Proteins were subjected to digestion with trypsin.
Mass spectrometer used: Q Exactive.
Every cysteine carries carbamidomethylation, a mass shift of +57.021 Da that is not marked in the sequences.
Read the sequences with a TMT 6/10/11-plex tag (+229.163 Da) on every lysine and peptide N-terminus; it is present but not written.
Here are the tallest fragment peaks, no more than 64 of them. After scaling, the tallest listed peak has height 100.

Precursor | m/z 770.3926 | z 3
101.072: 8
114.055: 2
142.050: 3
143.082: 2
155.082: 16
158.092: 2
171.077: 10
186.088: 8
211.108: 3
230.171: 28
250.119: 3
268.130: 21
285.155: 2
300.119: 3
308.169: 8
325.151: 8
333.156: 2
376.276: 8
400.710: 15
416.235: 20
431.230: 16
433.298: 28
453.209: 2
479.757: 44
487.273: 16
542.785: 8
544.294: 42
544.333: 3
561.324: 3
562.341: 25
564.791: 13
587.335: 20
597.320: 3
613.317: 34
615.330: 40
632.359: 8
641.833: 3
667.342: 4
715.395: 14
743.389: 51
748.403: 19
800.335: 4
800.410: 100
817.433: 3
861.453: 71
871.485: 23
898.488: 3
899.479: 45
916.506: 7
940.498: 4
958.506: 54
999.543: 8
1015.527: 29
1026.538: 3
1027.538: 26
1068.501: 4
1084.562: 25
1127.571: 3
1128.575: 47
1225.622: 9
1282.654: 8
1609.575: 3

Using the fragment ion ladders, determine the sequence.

Converting the precursor at m/z 770.3926 (3+) to neutral mass gives 2308.156 Da.

y ions in order from the C-terminus, measured from water plus a proton (19.018):
y1 376.276: +357.258 = K(+229.16)
y2 433.298: +57.022 = G
y3 562.341: +129.043 = E
y 748.403: +186.062 = a gap, perhaps W, or A + D, or E + G
y 861.453: +113.050 = P(+15.99)
y 958.506: +97.053 = P
y 1015.527: +57.021 = G
y 1128.575: +113.048 = P(+15.99)
y 1225.622: +97.047 = P
y 1282.654: +57.032 = G
Delta mass, final y ion to intact peptide (MH+): 1026.51 = a gap that this step does not resolve

b-ion series, N-terminus onward, starting at 1.007 (a proton):
b 416.235: +415.228 = a gap, perhaps W, or A + D, or E + G, after taking off the terminal +229.16
b 487.273: +71.038 = A
b 544.294: +57.021 = G
b 615.330: +71.036 = A
b 743.389: +128.059 = Q
b 800.410: +57.021 = G
b 899.479: +99.069 = V
b 1027.538: +128.059 = Q
b 1084.562: +57.024 = G

What the steps support is [gap 415.228]AGAQGVQGPP(ox)GPP(ox)[gap 186.062]EGK; they leave the rest open.

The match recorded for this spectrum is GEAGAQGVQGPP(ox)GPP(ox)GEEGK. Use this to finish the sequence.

Gap 415.228 -> (tmt)-GE (415.227)
Gap 186.062 -> GE (186.064)
The peptide's calculated mass is 2308.170 Da.

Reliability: 90%
Interpreted peaks:
ion	m/z
Q immonium	101.072
P(ox)G-CO internal	143.082
GP internal	155.082
QG-CO internal	158.092
P(ox)G internal	171.077
QG internal	186.088
PP(ox) internal	211.108
cleaved tag	230.171
GPP(ox) internal	268.130
QGV internal	285.155
P(ox)GE internal	300.119
GPP(ox)G internal	325.151
y_1	376.276
b_2	416.235
y_6++	431.230
y_2	433.298
y_7++	479.757
b_3	487.273
b_4	544.294
y_3-H2O	544.333
y_3	562.341
y_9++	564.791
a_5	587.335
b_5-H2O	597.320
y_10++	613.317
b_5	615.330
y_11++	641.833
a_6	715.395
b_6	743.389
y_5	748.403
b_7	800.410
y_6	861.453
a_8	871.485
b_8	899.479
y_7-H2O	940.498
y_7	958.506
a_9	999.543
y_8	1015.527
b_9	1027.538
b_10	1084.562
y_9	1128.575
y_10	1225.622
y_11	1282.654